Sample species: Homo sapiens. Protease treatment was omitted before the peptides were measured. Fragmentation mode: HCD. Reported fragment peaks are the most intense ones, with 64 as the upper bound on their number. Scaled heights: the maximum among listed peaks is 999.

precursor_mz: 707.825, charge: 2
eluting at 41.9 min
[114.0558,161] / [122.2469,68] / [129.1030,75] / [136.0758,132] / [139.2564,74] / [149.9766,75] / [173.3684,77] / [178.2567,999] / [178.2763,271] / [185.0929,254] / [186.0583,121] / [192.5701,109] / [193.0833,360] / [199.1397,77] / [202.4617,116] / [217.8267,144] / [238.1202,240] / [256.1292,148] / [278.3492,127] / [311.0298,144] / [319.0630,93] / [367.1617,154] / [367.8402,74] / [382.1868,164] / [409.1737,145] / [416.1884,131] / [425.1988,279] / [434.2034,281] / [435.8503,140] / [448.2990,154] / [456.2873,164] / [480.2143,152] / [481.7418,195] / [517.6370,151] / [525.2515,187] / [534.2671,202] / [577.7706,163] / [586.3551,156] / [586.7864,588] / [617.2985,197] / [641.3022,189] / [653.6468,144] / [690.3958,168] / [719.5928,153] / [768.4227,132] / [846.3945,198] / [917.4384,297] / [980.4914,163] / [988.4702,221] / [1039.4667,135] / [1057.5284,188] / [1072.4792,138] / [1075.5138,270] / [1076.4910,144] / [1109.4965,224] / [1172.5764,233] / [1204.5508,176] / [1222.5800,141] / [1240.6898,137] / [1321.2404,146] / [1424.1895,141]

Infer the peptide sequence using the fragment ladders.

The precursor m/z of 707.825 at charge 2+ translates to a neutral mass of 1413.635 Da.

y-ion series, C-terminus onward, starting at 19.018 (water plus a proton):
y2 193.0833: +174.0655 = possibly A + C, or S + S (order not shown)
y ion 617.2985: +424.2152 = a gap of unknown composition
y ion 846.3945: +229.0960 = possibly Q + T (order not shown)
y ion 917.4384: +71.0439 = A
y ion 988.4702: +71.0318 = A
y ion 1075.5138: +87.0436 = S
y ion 1172.5764: +97.0626 = P
Gap between the last y ion and the whole peptide (MH+): 242.07 = a gap of unknown composition

b series read N-terminus first; origin at a proton (1.007):
b1 114.0558: +113.0485 = A with the terminal +42.01
b ion 1109.4965: +995.4407 = a gap of unknown composition
b ion 1222.5800: +113.0835 = L/I
How far from the last b ion to MH+ minus water? 174.05 = possibly A + C, or S + S (order not shown)

Given the precursor mass, the b ion at 114.0558 and the y ion at 1172.5764 break bonds that are 129.02 apart: E
Given the precursor mass, the b ion at 1109.4965 and the y ion at 617.2985 break bonds that are 311.14 apart: a gap of unknown composition

So far the sequence reads (ac)-AEPSAA{229.0960}{311.14}L{174.0655}, with masses in place of the unread parts. L is written for L/I.

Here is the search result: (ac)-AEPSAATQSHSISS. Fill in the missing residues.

229.0960: TQ, 229.106 by calculation
311.14: SHS, 311.123 by calculation
174.0655: SS, 174.064 by calculation
Whole peptide: calculated 1413.637 Da, measured 1413.635.

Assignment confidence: confident
Ions assigned: 114.0558: b1, 193.0833: y2, 238.1202: internal PSA-H2O, 256.1292: internal PSA, 409.1737: b4-H2O, 480.2143: b5-H2O, 586.7864: y12++, 617.2985: y6, 846.3945: y8, 917.4384: y9, 988.4702: y10, 1075.5138: y11, 1109.4965: b11, 1172.5764: y12, 1222.5800: b12